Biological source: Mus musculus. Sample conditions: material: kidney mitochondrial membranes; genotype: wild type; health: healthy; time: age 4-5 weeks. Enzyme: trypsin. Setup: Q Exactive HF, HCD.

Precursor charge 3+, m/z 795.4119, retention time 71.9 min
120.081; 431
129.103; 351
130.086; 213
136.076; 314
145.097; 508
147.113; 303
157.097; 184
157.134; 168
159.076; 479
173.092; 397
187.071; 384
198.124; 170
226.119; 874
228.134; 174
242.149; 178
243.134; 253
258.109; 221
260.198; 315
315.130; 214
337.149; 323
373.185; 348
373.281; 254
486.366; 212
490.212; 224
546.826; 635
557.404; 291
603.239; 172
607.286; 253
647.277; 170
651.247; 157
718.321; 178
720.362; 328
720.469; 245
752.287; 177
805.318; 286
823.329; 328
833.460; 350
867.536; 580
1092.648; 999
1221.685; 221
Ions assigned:
120.081	imm. F
129.103	y1-18
130.086	y1-17
136.076	imm. Y
145.097	a2
147.113	y1
157.097	internal VG
159.076	internal AD-28
173.092	b2
187.071	internal AD
198.124	internal PQ-28
226.119	internal PQ
228.134	internal AVG
242.149	internal GAI
243.134	internal IE
260.198	y2
373.185	internal PQF
373.281	y3
486.366	y4
546.826	y9^2
557.404	y5
603.239	b6-18
607.286	internal PQFYA
720.469	y6
752.287	b7
805.318	b8-18
823.329	b8
867.536	y7
1092.648	y9
1221.685	y10
Interpretation: TADGEFMAVGAIEPQFYALLLK
Certainty: confident, 99%
Not ruled out: -
Theoretical neutral mass: 2383.2134 Da; Share of listed intensity explained: 82%; Bonds covered: 12 of 21; Protein's organism: Mus musculus; Precursor neutral mass: 2383.214 Da; Order not shown by the fragments: T1-A2, D3-M7, V9-I12, P14-Q15